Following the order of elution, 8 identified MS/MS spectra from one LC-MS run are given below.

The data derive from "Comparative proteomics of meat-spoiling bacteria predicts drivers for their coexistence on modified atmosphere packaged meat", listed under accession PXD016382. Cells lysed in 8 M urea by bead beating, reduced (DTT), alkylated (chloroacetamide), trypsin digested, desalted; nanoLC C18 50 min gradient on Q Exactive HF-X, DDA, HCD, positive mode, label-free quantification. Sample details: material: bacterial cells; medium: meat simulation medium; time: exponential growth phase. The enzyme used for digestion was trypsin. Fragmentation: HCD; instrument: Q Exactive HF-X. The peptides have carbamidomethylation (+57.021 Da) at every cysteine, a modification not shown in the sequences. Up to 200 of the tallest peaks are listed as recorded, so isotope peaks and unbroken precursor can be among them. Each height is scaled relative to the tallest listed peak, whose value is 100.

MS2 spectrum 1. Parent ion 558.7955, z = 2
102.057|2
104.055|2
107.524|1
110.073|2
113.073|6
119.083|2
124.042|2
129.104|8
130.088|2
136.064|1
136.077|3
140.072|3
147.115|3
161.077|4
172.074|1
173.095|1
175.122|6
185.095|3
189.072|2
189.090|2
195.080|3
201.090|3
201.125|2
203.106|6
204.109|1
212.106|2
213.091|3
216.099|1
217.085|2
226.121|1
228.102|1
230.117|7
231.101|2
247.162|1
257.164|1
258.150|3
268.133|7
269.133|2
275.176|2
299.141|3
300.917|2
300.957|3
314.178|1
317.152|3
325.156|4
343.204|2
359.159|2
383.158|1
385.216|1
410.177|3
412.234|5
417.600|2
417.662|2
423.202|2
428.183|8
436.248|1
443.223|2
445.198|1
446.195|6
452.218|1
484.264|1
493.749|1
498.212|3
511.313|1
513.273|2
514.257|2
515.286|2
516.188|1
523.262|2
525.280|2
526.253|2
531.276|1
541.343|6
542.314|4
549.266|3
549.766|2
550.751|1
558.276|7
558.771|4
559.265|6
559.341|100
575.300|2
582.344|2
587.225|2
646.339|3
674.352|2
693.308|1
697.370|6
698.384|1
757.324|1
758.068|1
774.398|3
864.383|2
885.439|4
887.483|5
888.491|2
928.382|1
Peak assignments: y1 (175.122) | y5 (575.300) | y6 (646.339) | y7 (774.398) | y8 (887.483) | b2 (230.117) | b3 (343.204) | b2-H2O (212.106) | b2-NH3 (213.091) | b5-NH3 (525.280) | y8 isotope (888.491)
Putative IDs:
  TQLQASANQR (strong)
Elemental formula: C44H77N17O17
Probable co-eluting peptide: ETGMDAVHQK, charge 2, m/z 558.27; its peaks: y1 (147.115) | b2 (231.101) | y2 (275.176) | y3 (412.234) | y5 (582.344) | y6 (697.370) | y8 (885.439)

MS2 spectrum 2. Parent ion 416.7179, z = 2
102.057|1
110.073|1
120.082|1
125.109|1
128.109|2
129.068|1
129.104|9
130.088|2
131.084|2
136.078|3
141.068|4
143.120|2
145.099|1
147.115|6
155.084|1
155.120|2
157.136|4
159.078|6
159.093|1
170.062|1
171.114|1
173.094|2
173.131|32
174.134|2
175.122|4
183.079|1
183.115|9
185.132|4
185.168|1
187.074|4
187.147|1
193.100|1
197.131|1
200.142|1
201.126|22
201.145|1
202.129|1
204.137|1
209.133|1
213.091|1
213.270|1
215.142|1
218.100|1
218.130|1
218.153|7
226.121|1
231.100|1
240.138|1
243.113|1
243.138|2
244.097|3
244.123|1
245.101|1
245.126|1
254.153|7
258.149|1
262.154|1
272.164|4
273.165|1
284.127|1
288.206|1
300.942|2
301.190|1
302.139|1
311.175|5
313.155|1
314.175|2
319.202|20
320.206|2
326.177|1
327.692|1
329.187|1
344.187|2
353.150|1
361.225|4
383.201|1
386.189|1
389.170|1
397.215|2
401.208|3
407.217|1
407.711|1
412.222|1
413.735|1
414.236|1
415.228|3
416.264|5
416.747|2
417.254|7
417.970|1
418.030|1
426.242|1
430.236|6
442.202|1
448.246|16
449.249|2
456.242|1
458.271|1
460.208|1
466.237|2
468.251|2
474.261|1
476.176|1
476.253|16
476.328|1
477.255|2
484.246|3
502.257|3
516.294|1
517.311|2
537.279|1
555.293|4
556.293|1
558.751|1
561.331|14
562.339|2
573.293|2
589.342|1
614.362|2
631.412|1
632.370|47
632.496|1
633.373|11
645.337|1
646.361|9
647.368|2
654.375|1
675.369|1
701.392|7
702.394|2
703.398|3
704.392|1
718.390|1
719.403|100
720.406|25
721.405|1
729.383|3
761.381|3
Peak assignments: y1 (175.122) | y2 (262.154) | y3 (361.225) | y4 (476.253) | y5 (589.342) | y6 (646.361) | b2 (187.074) | b3 (244.097) | y2-NH3 (245.126) | a2 (159.078) | prec-H2O²⁺ (407.711) | b3 isotope (245.101) | y4 isotope (477.255) | y6 isotope (647.368)
Putative IDs:
  ADGIDVSR (strong)
Elemental formula: C33H57N11O14

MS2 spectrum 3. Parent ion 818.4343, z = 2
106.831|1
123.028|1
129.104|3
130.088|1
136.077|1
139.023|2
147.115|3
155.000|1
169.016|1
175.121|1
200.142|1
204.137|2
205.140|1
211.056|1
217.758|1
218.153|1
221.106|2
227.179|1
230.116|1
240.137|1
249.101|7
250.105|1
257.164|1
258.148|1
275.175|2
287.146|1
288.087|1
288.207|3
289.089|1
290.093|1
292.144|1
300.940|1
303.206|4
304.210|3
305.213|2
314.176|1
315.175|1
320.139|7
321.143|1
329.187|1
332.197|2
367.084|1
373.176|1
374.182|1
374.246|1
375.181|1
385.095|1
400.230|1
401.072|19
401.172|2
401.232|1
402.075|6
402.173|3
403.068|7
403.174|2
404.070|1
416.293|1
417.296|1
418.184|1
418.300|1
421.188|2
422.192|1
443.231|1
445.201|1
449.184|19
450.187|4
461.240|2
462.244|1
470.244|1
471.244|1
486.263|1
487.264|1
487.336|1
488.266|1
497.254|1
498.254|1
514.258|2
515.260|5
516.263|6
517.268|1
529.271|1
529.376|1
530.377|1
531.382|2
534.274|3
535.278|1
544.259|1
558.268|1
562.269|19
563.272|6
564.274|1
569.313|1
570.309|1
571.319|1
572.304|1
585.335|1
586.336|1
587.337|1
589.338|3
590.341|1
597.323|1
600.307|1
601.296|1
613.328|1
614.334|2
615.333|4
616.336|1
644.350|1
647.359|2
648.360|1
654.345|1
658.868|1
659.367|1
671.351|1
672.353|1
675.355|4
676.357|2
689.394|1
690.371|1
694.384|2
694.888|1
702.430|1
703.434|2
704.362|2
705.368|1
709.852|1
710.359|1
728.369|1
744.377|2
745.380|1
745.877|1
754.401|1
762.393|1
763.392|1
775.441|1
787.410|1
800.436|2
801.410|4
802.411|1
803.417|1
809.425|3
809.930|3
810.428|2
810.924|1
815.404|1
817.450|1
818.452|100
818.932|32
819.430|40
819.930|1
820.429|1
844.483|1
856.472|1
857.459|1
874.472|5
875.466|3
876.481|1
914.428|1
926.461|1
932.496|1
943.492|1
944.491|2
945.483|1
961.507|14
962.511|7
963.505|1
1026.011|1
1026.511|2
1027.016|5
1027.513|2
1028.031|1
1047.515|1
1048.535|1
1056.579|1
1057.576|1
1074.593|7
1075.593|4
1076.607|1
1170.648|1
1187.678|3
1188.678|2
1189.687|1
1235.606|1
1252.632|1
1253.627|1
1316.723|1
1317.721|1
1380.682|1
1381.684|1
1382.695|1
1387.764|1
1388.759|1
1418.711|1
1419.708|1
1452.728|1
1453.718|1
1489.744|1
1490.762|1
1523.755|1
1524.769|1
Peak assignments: y1 (147.115) | y2 (218.153) | y3 (332.197) | y4 (461.240) | y5 (589.338) | y6 (704.362) | y8 (874.472) | y9 (961.507) | y10 (1074.593) | y11 (1187.678) | y12 (1316.723) | y12²⁺ (658.868) | y13 (1387.764) | y13²⁺ (694.384) | b2 (249.101) | b3 (320.139) | b4 (449.184) | b5 (562.269) | b6 (675.355) | b7 (762.393) | b9 (932.496) | b10 (1047.515) | b13 (1418.711) | b13²⁺ (709.852) | b14 (1489.744) | y1-H2O (129.104) | y1-NH3 (130.088) | y2-H2O (200.142) | y4-H2O (443.231) | y9-H2O (943.492) | y10-H2O (1056.579) | y11-NH3 (1170.648) | y11-H2O²⁺ (585.335) | y14-NH3²⁺ (754.401) | b5-H2O (544.259) | b7-H2O (744.377) | b10-H2O²⁺ (515.260) | a2 (221.106) | a3 (292.144) | a4 (421.188) | a5 (534.274) | a6 (647.359) | prec-H2O²⁺ (809.425) | internal-LI (227.179) | internal-KE-H2O (240.137) | internal-KE (258.148) | internal-AEL (314.176) | internal-DKE (373.176) | internal-IDKE (486.263) | b2 isotope (250.105) | b3 isotope (321.143) | a4 isotope (422.192) | b4 isotope (450.187) | y4 isotope (462.244) | a5 isotope (535.278) | b5 isotope (563.272) | b5 2nd isotope (564.274) | y5 isotope (590.341) | a6 isotope (648.360) | y12²⁺ isotope (659.367) | b6 isotope (676.357) | y13²⁺ isotope (694.888) | y6 isotope (705.368) | b13²⁺ isotope (710.359) | b7-H2O isotope (745.380) | b7 isotope (763.392) | prec-H2O²⁺ isotope (809.930) | prec-H2O²⁺ 2nd isotope (810.428) | prec-H2O²⁺ 3rd isotope (810.924) | y9 isotope (962.511) | y10-H2O isotope (1057.576) | y10 isotope (1075.593) | y11 isotope (1188.678) | y11 2nd isotope (1189.687) | y12 isotope (1317.721) | y13 isotope (1388.759) | b13 isotope (1419.708)
Putative IDs:
  (pyro)-QHAELISGIDKENAK (very strong)
Elemental formula: C70H114N20O25

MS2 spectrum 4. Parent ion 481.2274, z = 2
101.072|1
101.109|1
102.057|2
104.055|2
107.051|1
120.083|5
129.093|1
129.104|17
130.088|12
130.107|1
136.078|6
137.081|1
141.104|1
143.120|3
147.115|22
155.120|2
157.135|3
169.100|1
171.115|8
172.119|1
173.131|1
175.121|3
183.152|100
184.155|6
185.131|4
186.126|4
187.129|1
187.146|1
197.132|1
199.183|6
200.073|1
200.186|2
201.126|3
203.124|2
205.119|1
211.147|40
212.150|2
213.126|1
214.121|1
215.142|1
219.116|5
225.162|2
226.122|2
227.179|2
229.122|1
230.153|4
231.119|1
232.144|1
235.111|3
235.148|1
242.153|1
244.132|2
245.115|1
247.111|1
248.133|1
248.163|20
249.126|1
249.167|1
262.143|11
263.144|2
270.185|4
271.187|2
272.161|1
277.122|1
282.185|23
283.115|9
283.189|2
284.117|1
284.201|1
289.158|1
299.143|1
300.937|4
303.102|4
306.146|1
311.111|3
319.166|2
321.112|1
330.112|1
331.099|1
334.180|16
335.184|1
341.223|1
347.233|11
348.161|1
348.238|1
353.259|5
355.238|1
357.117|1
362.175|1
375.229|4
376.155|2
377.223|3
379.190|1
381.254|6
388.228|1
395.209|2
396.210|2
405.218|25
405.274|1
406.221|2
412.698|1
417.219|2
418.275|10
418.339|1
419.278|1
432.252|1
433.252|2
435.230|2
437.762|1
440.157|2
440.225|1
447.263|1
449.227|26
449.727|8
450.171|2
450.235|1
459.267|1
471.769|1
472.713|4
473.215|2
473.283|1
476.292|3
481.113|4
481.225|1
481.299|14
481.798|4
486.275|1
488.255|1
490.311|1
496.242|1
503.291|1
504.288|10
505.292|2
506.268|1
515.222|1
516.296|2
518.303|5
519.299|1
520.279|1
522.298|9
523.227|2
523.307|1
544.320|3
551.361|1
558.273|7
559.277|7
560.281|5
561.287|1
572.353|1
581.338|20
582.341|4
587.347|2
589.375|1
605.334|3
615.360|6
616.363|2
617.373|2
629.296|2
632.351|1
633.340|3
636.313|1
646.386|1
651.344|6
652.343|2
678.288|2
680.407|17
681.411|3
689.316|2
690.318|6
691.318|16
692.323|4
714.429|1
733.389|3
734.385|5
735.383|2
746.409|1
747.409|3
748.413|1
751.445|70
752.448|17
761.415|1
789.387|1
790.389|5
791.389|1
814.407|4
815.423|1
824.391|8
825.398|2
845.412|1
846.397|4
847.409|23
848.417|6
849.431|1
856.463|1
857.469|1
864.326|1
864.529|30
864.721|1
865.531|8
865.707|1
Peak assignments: y1 (147.115) | y2 (262.143) | y3 (375.229) | y4 (522.298) | y5 (651.344) | y6 (814.407) | b2 (311.111) | b3 (440.157) | y1-H2O (129.104) | y1-NH3 (130.088) | y2-H2O (244.132) | y2-NH3 (245.115) | y4-H2O (504.288) | y5-H2O (633.340) | b2-CH4SO (247.111) | b3-CH4SO (376.155) | b4-CH4SO (523.227) | b5-CH4SO (636.313) | a2 (283.115) | prec-CH4SO²⁺ (449.227) | prec-NH3²⁺ (472.713) | prec²⁺ (481.225) | imm K (101.109) | imm E (102.057) | imm M (104.055) | imm F (120.083) | imm Y (136.078) | y1-H2O isotope (130.107) | imm Y isotope (137.081) | y2 isotope (263.144) | a2 isotope (284.117) | prec-CH4SO²⁺ isotope (449.727) | prec-NH3²⁺ isotope (473.215) | y4-H2O isotope (505.292) | y5 isotope (652.343)
Putative IDs:
  M(ox)YEFLDK (strong)
Elemental formula: C44H64N8O14S
Probable co-eluting peptide: IGVMYYGR, charge 2, m/z 479.75; its peaks: b2 (171.115) | y1 (175.121) | y2 (232.144) | b3 (270.185) | y3 (395.209) | y4 (558.273) | y5 (689.316) | y7 (845.412)

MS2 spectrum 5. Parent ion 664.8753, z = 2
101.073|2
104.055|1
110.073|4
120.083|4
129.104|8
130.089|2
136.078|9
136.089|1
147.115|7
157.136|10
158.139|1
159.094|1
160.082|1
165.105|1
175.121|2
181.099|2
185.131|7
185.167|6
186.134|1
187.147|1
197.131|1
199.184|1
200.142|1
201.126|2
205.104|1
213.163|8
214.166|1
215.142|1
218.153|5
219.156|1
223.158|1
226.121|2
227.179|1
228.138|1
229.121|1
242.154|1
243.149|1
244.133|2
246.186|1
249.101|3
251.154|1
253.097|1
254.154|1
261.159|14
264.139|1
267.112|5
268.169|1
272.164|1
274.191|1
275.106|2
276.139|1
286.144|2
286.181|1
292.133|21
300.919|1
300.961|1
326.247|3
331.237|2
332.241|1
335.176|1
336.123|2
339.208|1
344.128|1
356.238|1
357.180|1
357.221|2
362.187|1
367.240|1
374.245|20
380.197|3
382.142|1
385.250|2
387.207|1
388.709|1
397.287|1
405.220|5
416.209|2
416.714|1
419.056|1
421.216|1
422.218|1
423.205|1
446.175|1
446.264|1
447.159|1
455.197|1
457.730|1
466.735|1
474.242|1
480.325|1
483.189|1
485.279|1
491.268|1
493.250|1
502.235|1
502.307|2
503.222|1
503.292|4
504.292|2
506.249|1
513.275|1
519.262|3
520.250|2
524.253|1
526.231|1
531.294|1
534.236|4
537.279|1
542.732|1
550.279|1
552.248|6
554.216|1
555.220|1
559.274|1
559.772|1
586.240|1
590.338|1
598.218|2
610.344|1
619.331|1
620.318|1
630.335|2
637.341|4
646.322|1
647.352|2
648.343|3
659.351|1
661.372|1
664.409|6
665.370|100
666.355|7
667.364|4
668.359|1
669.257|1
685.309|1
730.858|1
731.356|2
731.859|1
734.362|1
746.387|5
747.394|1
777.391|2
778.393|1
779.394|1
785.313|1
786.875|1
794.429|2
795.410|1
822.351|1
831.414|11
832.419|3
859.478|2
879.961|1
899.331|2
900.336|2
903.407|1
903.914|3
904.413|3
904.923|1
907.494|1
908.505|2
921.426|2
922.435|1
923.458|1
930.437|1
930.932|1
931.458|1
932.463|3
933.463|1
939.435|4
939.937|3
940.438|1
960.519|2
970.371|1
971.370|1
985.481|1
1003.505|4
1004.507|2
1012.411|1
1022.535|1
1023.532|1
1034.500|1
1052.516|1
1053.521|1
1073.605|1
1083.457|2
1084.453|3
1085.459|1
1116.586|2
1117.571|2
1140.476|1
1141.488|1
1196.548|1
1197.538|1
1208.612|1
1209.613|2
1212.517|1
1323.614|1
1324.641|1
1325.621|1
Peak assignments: y1 (147.115) | y2 (246.186) | y5 (620.318) | y7 (734.362) | y8 (831.414) | y8²⁺ (416.209) | y9 (932.463) | y9²⁺ (466.735) | y10 (1003.505) | y11 (1116.586) | b2 (213.163) | b3 (326.247) | b4 (397.287) | y1-H2O (129.104) | y1-NH3 (130.089) | y3-H2O (357.221) | y9-H2O²⁺ (457.730) | y10-H2O²⁺ (493.250) | y11-NH3²⁺ (550.279) | b5-H2O (480.325) | a2 (185.167) | imm M (104.055) | b2 isotope (214.166) | y8²⁺ isotope (416.714) | y8 isotope (832.419) | y9 isotope (933.463) | y10 isotope (1004.507)
Putative IDs:
  VLIATPGGNMEVK (very strong)
Elemental formula: C58H101N15O18S

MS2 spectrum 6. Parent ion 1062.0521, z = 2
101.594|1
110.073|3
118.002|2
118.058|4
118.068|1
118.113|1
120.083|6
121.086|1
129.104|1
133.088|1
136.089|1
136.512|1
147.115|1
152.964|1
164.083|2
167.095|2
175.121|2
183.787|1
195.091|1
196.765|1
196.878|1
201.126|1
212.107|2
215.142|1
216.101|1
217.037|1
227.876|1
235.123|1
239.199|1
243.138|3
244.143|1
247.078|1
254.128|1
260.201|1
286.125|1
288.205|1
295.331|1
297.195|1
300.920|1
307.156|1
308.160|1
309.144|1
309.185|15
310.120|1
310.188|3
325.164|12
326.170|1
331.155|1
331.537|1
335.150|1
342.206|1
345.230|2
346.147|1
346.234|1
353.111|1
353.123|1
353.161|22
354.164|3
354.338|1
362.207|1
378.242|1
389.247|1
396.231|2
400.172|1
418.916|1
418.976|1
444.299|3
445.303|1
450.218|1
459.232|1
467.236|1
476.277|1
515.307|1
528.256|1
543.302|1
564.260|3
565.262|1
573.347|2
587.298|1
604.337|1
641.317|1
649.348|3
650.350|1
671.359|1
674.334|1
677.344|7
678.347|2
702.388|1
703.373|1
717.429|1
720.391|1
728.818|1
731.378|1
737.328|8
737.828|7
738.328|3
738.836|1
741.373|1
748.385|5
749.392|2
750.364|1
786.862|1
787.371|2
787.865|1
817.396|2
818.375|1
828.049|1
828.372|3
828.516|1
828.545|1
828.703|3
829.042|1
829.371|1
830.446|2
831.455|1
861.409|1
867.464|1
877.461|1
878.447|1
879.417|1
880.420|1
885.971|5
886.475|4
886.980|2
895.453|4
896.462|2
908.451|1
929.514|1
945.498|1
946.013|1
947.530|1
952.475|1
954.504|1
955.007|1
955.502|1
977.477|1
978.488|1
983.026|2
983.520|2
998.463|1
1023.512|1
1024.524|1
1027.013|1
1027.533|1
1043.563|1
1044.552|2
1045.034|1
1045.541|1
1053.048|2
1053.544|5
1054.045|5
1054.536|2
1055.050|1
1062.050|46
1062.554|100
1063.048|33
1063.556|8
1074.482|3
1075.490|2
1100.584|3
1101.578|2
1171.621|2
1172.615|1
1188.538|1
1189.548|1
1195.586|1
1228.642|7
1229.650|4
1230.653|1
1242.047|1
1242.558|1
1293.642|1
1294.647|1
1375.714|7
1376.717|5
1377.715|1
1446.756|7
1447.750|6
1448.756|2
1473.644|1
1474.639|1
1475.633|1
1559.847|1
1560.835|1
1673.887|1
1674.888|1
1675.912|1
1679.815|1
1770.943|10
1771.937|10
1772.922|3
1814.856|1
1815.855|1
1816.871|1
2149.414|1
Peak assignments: y1 (175.121) | y2 (288.205) | y3 (345.230) | y4 (444.299) | y5 (573.347) | y6 (702.388) | y7 (830.446) | y8 (929.514) | y9 (1043.563) | y10 (1100.584) | y11 (1171.621) | y12 (1228.642) | y13 (1375.714) | y14 (1446.756) | y15 (1559.847) | y16 (1673.887) | y17 (1770.943) | y17²⁺ (885.971) | y18²⁺ (954.504) | b3 (216.101) | b4 (353.161) | b5 (450.218) | b6 (564.260) | b7 (677.344) | b8 (748.385) | b9 (895.453) | b10 (952.475) | b11 (1023.512) | b14 (1293.642) | b17 (1679.815) | y17-NH3²⁺ (877.461) | y18-H2O²⁺ (945.498) | b4-H2O (335.150) | a4 (325.164) | a7 (649.348) | a8 (720.391) | a9 (867.464) | prec-H2O²⁺ (1053.048) | prec-NH3²⁺ (1053.544) | prec²⁺ (1062.050) | internal-GH-CO (167.095) | internal-GH (195.091) | internal-PN (212.107) | internal-HP (235.123) | internal-PNIA (396.231) | internal-PNIAF (543.302) | imm H (110.073) | imm F (120.083) | imm F isotope (121.086) | a4 isotope (326.170) | y3 isotope (346.234) | b4 isotope (354.164) | y4 isotope (445.303) | b6 isotope (565.262) | a7 isotope (650.350) | b7 isotope (678.347) | b8 isotope (749.392) | y7 isotope (831.455) | y17²⁺ isotope (886.475) | y17²⁺ 2nd isotope (886.980) | b9 isotope (896.462) | y18²⁺ isotope (955.007) | y18²⁺ 2nd isotope (955.502) | b11 isotope (1024.524) | prec-NH3²⁺ isotope (1054.045) | prec²⁺ isotope (1062.554) | prec²⁺ 2nd isotope (1063.048) | prec²⁺ 3rd isotope (1063.556) | y10 isotope (1101.578) | y11 isotope (1172.615) | y12 isotope (1229.650) | y12 2nd isotope (1230.653) | b14 isotope (1294.647) | y13 isotope (1376.717) | y13 2nd isotope (1377.715) | y14 isotope (1447.750) | y14 2nd isotope (1448.756) | y16 isotope (1674.888) | y17 isotope (1771.937)
Putative IDs:
  ASGHPNIAFGAGNVQEEVGLR (very strong)
Elemental formula: C91H143N29O30

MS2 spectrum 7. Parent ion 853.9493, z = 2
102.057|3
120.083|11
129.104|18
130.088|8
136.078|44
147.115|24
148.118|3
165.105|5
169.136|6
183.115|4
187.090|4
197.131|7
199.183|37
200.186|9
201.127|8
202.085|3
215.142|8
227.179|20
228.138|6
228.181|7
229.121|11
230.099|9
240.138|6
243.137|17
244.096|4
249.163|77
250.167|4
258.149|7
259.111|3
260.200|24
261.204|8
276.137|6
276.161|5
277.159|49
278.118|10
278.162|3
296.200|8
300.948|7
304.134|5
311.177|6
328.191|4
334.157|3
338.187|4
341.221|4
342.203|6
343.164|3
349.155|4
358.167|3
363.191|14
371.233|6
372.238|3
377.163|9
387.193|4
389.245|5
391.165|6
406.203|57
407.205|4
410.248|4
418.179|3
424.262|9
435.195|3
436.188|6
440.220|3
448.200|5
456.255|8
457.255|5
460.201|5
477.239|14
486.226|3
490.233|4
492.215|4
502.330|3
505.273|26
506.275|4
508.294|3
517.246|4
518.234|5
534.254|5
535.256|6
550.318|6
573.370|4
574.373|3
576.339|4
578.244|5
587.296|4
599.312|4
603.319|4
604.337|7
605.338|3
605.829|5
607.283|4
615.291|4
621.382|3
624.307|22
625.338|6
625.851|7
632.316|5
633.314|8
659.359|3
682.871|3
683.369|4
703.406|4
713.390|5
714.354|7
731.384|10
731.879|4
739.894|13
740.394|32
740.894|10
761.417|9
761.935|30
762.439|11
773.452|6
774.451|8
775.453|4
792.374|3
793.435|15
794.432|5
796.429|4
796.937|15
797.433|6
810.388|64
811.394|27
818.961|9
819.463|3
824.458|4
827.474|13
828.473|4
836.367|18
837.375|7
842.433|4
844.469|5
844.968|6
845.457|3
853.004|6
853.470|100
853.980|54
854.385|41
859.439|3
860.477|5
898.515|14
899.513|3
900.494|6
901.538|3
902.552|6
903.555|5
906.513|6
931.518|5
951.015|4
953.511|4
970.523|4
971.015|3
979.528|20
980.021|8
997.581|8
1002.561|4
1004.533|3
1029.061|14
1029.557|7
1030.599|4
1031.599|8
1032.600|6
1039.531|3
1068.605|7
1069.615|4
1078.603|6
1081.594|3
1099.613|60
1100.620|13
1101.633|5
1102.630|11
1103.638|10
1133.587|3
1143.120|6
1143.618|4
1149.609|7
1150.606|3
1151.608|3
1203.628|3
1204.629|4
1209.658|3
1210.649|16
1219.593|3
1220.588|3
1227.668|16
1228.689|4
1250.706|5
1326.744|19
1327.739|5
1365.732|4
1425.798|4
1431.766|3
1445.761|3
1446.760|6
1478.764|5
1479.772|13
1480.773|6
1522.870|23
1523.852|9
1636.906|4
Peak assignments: y1 (147.115) | y8 (827.474) | y9 (898.515) | y10 (997.581) | y14 (1431.766) | b2 (276.137) | b3 (391.165) | b4 (492.215) | y1-H2O (129.104) | y1-NH3 (130.088) | y2-NH3 (258.149) | y3-NH3 (371.233) | y7-NH3 (713.390) | b2-NH3 (259.111) | b7-NH3 (792.374) | imm E (102.057) | imm F (120.083) | y1 isotope (148.118) | y3-NH3 isotope (372.238) | y8 isotope (828.473) | y9 isotope (899.513)
Putative IDs:
  FQDTFAVAPAEAAIQK (strong)
Elemental formula: C78H119N19O24
Probable co-eluting peptide: YIEVVGTYNPVVQPAAVKVEEEK, charge 3, m/z 854.47; its peaks: y2 (276.161) | b2 (277.159) | b3 (406.203) | b4 (505.273) | y5 (633.314) | y6 (761.417) | y8 (931.518) | y9 (1002.561) | y10 (1099.613) | y11 (1227.668) | y12 (1326.744) | y14 (1522.870) | y15 (1636.906)

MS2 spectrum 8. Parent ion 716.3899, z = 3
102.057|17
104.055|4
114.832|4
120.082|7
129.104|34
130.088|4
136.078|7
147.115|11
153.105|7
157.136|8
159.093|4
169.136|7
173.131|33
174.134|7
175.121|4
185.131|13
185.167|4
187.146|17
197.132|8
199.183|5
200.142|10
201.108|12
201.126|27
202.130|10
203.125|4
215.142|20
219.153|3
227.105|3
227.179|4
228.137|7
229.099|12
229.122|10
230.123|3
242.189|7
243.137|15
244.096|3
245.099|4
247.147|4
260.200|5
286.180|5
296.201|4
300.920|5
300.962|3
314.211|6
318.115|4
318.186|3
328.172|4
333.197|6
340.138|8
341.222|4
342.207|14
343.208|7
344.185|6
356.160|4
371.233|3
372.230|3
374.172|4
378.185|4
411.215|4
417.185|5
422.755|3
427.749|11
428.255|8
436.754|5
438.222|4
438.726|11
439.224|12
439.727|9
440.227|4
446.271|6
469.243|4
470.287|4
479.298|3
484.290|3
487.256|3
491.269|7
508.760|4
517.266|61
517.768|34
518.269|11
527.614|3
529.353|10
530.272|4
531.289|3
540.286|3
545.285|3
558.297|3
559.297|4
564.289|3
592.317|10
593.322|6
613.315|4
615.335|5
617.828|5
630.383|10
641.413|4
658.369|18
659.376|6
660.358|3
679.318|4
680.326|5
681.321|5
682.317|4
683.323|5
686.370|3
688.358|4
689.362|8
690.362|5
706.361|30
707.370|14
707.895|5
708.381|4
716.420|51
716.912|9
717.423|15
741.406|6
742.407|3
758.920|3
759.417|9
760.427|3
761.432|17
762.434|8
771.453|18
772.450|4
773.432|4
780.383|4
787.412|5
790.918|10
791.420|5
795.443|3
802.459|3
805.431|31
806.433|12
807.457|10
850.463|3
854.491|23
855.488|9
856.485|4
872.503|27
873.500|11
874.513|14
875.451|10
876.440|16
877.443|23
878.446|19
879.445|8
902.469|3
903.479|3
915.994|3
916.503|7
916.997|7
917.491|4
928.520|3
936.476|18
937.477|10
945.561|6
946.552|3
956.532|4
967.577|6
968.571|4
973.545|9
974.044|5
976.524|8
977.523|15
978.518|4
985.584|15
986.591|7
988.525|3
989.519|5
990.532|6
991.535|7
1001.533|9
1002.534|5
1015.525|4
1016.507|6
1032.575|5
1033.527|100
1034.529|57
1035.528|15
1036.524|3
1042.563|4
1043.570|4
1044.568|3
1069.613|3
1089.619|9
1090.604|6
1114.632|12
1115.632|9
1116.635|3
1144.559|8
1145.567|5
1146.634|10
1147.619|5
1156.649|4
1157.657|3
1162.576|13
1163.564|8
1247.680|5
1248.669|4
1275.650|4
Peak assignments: y1 (147.115) | y2 (333.197) | y4 (491.269) | y5 (592.317) | y6 (706.361) | y7 (805.431) | y8 (936.476) | y9 (1033.527) | y9²⁺ (517.266) | y10 (1162.576) | y11 (1275.650) | b2 (242.189) | b3 (371.233) | b5 (559.297) | b6 (658.369) | b7 (771.453) | b8 (872.503) | b8²⁺ (436.754) | b9 (985.584) | b10 (1114.632) | y1-H2O (129.104) | y1-NH3 (130.088) | y9-H2O (1015.525) | y9-NH3 (1016.507) | y10-H2O (1144.559) | b8-H2O (854.491) | b8-H2O²⁺ (427.749) | b9-H2O (967.577) | b9-H2O²⁺ (484.290) | internal-VIT-H2O (296.201) | internal-VIT (314.211) | internal-EGM (318.115) | internal-PMV (328.172) | internal-TIE (344.185) | internal-NTGT (374.172) | internal-EGMV (417.185) | imm E (102.057) | imm M (104.055) | imm W (159.093) | b8-H2O²⁺ isotope (428.255) | y9²⁺ isotope (517.768) | y9²⁺ 2nd isotope (518.269) | y5 isotope (593.322) | b6 isotope (659.376) | y6 isotope (707.370) | b7 isotope (772.450) | y7 isotope (806.433) | b8-H2O isotope (855.488) | b8-H2O 2nd isotope (856.485) | b8 isotope (873.500) | y8 isotope (937.477) | b9 isotope (986.591) | y9 isotope (1034.529) | y9 2nd isotope (1035.528) | y9 3rd isotope (1036.524) | b10 isotope (1115.632) | b10 2nd isotope (1116.635) | y10-H2O isotope (1145.567)
Putative IDs:
  LKEGMVITIEPMVNTGTWK (very strong)
Elemental formula: C96H159N23O28S2